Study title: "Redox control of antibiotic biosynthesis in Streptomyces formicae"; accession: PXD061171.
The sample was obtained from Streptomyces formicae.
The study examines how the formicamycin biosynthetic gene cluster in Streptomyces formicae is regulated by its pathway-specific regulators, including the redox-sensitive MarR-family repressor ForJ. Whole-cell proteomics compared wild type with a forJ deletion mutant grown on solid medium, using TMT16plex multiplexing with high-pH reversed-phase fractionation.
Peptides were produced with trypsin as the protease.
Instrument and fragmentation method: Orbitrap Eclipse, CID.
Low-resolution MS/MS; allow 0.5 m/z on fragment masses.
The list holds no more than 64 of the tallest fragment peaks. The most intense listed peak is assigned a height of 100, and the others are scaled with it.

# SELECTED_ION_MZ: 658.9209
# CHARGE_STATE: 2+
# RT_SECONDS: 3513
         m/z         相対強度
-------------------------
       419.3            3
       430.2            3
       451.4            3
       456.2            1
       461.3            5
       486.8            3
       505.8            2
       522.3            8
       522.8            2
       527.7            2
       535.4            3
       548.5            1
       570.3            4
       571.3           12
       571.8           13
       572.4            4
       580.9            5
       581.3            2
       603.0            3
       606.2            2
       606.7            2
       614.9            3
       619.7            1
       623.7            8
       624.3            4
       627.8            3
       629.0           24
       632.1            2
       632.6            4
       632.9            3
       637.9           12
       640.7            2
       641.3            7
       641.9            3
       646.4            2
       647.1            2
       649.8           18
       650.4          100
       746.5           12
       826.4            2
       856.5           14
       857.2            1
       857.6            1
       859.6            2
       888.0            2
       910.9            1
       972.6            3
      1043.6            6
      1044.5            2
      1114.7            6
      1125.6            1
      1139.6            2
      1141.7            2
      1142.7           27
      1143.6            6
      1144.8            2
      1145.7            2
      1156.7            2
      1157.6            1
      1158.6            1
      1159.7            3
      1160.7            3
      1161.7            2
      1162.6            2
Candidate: [+304.2071]-RGVEIIAVR
Estimated probability: 98%
Precursor mass error: +0.9 ppm; Intensity explained: 32%; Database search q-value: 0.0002; Protein: 2,3,4,5-tetrahydropyridine-2,6-dicarboxylate N-succinyltransferase (dapD, A0A291Q5Z2); Protein's organism: Streptomyces formicae; Order taken from the database: G2-E4
Matched peaks: 1142.7 = b8+; 649.8 = parent-H2O++; 856.5 = y8+; 571.8 = b8++; 746.5 = b4+; 571.3 = y5+; 1114.7 = a8+; 1143.6 = b8+ isotope; 1043.6 = b7+; 461.3 = b1+; 972.6 = b6+; 859.6 = b5+; 1044.5 = b7+ isotope